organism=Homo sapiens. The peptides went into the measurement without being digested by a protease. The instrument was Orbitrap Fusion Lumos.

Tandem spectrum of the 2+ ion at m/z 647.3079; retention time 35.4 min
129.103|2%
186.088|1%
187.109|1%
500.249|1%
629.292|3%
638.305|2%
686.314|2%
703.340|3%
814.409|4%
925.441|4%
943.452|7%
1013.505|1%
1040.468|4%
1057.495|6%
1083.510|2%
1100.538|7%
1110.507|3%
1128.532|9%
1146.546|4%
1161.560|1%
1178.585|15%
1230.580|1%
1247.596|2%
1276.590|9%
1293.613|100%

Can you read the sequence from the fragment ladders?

The precursor ion at m/z 647.3079 carries charge 2+, so its neutral mass is 1292.601 Da.

b ladder, read from the N-terminal end, beginning with a proton (1.007):
b(n) 500.249: +499.242 = a gap that this step does not resolve
b(n) 629.292: +129.043 = E
b(n) 686.314: +57.022 = G
b(n) 814.409: +128.095 = K
b(n) 943.452: +129.043 = E
b(n) 1057.495: +114.043 = N
b(n) 1128.532: +71.037 = A
MH+ less water exceeds the last b ion by 147.07, corresponding to F

From these steps alone: [499.242]EGKENAF.

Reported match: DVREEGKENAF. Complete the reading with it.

499.242 = DVRE (calculated 499.239)
Total: 1292.600 Da calculated, 1292.601 Da from the precursor.

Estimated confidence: 99%
Marked peaks:
a2: 187.109
b4: 500.249
b5: 629.292
prec-H2O²⁺: 638.305
b6: 686.314
b7: 814.409
b8-H2O: 925.441
b8: 943.452
b9-NH3: 1040.468
b9: 1057.495
a10: 1100.538
b10: 1128.532
y10-NH3: 1161.560
y10: 1178.585
prec: 1293.613